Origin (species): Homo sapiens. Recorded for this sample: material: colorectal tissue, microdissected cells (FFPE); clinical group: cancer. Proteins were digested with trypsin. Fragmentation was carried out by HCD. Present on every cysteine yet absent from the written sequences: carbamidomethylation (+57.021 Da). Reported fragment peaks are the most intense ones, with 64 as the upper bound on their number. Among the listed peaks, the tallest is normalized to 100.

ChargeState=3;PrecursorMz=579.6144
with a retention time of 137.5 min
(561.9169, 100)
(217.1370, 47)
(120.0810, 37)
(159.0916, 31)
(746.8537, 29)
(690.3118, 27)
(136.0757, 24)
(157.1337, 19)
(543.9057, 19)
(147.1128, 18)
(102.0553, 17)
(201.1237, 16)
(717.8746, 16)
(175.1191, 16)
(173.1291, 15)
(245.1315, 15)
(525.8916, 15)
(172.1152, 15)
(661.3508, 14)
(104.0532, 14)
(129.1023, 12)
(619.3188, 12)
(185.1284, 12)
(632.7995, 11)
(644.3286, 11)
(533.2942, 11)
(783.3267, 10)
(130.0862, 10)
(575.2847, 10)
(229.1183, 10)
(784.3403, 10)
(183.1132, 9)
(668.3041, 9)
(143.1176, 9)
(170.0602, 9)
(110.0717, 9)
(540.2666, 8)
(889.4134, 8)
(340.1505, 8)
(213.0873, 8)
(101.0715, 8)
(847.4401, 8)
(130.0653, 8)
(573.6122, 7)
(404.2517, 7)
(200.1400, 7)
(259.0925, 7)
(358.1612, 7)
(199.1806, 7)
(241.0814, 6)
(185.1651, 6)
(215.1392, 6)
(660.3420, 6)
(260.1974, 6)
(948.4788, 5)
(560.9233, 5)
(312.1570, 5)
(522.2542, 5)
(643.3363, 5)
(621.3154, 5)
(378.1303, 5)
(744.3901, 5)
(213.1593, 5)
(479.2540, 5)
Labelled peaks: y1 +K (147.1128); y5 (660.3420); y7 +ND (889.4134); y9^2 +FL (575.2847); y10^2 +D (632.7995); y11^2 +N(+0.98) (690.3118); y12^2 +L (746.8537); b2 +ML (245.1315); y1-H2O (129.1023); y1-NH3 (130.0862); a2 (217.1370); parent-H2O^3 (573.6122); int. N(+0.98)DF (378.1303); immonium Q (101.0715); immonium M (104.0532); immonium F (120.0810)
Hits:
  MLLN(+0.98)DFLNDQNRDK (99%)
Elemental formula: C73H117N21O26S; Monoisotopic mass: 1735.8199 Da; Error: +0.8 ppm; Protein match: Hydroxymethylglutaryl-CoA synthase, cytoplasmic (HMGCS1, Q01581); Organism: Homo sapiens; Observed mass: 1735.821 Da; Order not shown by the fragments: M1-L2, F6-L7, N8-D9, Q10-D13